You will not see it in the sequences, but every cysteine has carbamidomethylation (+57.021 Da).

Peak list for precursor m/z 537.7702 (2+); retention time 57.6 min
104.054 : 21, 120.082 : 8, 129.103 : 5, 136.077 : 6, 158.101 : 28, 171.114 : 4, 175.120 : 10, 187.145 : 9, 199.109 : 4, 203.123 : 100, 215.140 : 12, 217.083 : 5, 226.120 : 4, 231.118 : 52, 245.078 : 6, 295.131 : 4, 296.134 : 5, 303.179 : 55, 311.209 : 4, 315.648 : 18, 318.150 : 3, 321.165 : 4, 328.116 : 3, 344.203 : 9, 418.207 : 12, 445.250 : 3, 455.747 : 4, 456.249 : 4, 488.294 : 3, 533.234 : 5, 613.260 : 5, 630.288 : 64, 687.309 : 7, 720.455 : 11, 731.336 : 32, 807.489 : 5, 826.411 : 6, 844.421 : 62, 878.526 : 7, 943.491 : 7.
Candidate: MVLTPDDQR (0.99)
Share of listed intensity explained: 80%; Source protein: Methionine--tRNA ligase, cytoplasmic (MARS1, P56192); Position in protein: 672-680; Protein's organism: Homo sapiens; Precursor neutral mass: 1073.526 Da; Order taken from the database: none
Annotated peaks: imm. M at 104.054 | int(TP-28) at 171.114 | y1 at 175.120 | int(LT-28) at 187.145 | int(TP) at 199.109 | a2 at 203.123 | int(LT) at 215.140 | b2 at 231.118 | y2 at 303.179 | y5^2 at 315.648 | int(PDD) at 328.116 | b3 at 344.203 | y3 at 418.207 | b4 at 445.250 | y4 at 533.234 | y5-17 at 613.260 | y5 at 630.288 | y6 at 731.336 | y7-18 at 826.411 | y7 at 844.421 | y8 at 943.491

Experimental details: organism=Homo sapiens. Sample conditions: method: Q Exactive, LC-MS/MS. The fragmentation method was HCD.